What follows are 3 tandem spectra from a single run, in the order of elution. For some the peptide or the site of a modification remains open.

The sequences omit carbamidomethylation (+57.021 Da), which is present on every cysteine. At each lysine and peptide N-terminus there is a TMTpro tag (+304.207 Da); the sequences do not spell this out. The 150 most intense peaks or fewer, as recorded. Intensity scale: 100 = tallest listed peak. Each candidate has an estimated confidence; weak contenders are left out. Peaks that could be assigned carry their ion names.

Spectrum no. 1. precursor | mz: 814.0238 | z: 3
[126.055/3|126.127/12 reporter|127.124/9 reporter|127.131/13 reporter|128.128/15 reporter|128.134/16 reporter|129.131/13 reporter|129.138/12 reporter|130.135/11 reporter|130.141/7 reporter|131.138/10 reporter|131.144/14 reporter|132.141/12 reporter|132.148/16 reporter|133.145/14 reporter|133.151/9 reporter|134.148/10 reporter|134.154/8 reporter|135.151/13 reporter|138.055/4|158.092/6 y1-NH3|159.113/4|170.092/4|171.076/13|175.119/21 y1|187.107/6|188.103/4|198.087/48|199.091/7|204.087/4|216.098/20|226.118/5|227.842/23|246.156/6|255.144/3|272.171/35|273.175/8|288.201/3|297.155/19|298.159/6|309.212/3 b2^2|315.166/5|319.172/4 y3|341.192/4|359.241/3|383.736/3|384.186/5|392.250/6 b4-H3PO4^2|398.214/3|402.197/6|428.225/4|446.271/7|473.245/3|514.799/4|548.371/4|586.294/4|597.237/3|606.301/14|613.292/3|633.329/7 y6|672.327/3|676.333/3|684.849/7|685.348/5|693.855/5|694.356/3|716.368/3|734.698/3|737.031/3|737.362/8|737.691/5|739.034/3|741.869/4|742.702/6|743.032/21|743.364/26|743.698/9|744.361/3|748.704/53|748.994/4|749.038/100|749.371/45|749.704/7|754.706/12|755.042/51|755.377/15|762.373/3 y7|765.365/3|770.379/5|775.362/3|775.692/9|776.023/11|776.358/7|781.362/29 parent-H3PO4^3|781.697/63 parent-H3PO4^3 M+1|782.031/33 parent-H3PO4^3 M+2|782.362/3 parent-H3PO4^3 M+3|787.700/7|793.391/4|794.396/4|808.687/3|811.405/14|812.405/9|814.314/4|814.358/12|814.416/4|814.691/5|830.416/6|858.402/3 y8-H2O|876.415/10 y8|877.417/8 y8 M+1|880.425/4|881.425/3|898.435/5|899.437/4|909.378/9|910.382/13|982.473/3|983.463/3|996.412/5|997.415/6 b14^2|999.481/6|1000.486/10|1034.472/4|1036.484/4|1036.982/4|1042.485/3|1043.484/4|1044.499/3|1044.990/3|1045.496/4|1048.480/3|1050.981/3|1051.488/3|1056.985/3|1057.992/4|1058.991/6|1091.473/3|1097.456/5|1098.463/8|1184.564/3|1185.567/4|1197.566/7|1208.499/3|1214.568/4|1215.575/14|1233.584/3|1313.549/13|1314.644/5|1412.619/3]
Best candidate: RRPS[+79.9663]GSEQS[+79.9663]DNESVQSGR, probability 55% or RRPS[+79.9663]GS[+79.9663]EQSDNESVQSGR, probability 25% or RRPSGS[+79.9663]EQS[+79.9663]DNESVQSGR, probability 10%
Same sequence; the site is what is uncertain.
Observed mass: 2439.050 Da

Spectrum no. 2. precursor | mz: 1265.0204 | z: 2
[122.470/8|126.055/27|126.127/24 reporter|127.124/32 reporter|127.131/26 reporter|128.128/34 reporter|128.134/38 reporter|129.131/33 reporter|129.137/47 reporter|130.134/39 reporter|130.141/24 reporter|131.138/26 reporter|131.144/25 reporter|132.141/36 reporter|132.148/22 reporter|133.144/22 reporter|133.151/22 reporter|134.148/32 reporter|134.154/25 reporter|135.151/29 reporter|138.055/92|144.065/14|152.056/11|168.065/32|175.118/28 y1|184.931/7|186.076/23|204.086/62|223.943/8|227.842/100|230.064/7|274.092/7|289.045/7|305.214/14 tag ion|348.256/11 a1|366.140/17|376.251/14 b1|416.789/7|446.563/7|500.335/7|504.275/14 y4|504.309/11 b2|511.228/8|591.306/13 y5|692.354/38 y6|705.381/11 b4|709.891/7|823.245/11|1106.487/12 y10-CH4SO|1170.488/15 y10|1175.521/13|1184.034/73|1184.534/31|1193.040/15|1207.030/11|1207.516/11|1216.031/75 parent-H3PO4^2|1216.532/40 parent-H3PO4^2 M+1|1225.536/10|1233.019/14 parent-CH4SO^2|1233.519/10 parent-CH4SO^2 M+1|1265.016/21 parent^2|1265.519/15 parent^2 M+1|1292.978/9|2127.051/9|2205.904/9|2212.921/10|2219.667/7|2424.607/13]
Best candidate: AQSNGS[+79.9663]GNGSDSEM[+15.9949]DTSSLER, probability 70% or AQSNGSGNGS[+79.9663]DSEM[+15.9949]DTSSLER, probability 15%
Same sequence; the site is what is uncertain.
Observed mass: 2528.026 Da

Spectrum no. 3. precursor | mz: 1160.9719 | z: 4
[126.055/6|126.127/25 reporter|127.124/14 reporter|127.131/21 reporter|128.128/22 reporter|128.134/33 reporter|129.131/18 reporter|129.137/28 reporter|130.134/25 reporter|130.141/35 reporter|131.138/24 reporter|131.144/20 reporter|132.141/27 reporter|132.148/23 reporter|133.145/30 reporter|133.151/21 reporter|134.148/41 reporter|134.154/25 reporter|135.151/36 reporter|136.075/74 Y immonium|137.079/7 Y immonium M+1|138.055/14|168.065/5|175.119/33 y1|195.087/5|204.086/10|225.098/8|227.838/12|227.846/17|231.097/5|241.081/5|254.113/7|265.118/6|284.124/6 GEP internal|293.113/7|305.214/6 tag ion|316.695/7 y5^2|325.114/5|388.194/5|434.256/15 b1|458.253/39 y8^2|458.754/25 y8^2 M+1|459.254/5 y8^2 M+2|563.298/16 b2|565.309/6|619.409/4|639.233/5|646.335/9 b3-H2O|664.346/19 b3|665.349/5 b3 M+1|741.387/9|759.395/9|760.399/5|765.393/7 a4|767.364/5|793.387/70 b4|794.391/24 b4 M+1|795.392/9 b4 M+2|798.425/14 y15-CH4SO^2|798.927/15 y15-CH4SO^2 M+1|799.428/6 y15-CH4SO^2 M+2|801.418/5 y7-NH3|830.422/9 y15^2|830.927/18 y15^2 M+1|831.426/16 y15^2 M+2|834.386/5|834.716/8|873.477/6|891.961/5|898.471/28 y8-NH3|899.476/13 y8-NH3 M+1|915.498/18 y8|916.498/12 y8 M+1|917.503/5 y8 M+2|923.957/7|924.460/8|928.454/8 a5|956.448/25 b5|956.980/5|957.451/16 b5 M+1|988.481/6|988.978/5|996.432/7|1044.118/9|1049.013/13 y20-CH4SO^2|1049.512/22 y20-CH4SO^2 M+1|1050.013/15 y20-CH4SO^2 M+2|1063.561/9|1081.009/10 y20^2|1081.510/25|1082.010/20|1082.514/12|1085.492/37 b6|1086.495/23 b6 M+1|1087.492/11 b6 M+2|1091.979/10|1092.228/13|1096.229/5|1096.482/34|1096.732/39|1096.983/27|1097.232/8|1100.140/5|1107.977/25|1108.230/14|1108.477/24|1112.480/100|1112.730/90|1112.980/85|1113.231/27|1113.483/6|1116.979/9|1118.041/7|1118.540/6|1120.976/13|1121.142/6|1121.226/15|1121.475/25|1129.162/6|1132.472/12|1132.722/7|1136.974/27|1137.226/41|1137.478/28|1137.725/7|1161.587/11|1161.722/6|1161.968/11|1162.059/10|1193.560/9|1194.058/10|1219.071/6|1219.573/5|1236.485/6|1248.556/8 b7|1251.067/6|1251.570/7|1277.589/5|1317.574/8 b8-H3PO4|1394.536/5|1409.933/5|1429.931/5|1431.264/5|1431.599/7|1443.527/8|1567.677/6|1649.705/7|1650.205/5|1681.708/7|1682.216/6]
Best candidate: EETEYEYS[+79.9663]GS[+79.9663]EEEDDSHGEEGEPSSIM[+15.9949]NVPGESTLRR, probability 30% or EETEYEYSGS[+79.9663]EEEDDS[+79.9663]HGEEGEPSSIM[+15.9949]NVPGESTLRR, probability 30% or EETEYEYS[+79.9663]GSEEEDDS[+79.9663]HGEEGEPSSIM[+15.9949]NVPGESTLRR, probability 20%
Same sequence; the site is what is uncertain.
Observed mass: 4639.858 Da

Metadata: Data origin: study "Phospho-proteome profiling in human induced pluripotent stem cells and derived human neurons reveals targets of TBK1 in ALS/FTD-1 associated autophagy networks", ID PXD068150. Sample from Homo sapiens. Recorded for this sample: method: TMTpro 18-plex, Orbitrap HCD MS2. Proteins were cut into peptides with trypsin. Fragmented using HCD.